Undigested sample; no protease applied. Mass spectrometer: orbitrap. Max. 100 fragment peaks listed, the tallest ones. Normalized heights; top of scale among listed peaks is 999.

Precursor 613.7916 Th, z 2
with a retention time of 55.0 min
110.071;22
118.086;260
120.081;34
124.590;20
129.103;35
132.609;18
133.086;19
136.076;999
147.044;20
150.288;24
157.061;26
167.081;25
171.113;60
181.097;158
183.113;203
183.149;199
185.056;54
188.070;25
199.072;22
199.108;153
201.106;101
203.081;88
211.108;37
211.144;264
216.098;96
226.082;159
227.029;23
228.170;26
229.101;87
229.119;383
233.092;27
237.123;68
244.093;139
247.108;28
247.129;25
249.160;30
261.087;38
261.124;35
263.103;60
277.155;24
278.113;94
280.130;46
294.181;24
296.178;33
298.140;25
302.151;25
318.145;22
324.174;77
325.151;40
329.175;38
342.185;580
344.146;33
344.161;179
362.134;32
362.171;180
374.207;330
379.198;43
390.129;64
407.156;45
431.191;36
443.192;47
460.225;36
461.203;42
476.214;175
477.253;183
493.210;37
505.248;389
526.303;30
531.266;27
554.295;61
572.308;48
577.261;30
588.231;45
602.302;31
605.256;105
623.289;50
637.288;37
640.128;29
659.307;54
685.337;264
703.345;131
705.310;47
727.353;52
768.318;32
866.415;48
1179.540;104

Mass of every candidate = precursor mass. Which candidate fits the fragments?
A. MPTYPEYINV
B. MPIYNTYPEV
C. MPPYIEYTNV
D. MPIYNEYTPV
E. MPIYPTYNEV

Option E. Ion matches (b and y): 3 for A, 5 for B, 3 for C, 4 for D and 8 for E.

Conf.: 0.99
Peak assignments: 118.086 y1, 136.076 imm Y, 171.113 internal-PT-CO, 181.097 internal-PT-H2O, 183.149 internal-PI-CO, 199.108 internal-PT, 201.106 a2, 211.144 internal-PI, 216.098 internal-NE-CO, 226.082 internal-NE-H2O, 229.101 b2, 229.119 y2-H2O, 244.093 internal-NE, 247.129 y2, 249.160 internal-IY-CO, 261.124 internal-YP, 277.155 internal-IY, 278.113 internal-YN, 324.174 b3-H2O, 342.185 b3, 344.146 y3-NH3, 344.161 internal-YPT-H2O, 362.171 internal-YPT, 374.207 internal-PIY, 407.156 internal-YNE, 476.214 internal-PTYN, 477.253 a4, 505.248 b4, 572.308 internal-PIYPT, 602.302 b5, 605.256 internal-PTYNE, 685.337 b6-H2O, 703.345 b6, 705.310 y6-NH3, 866.415 b7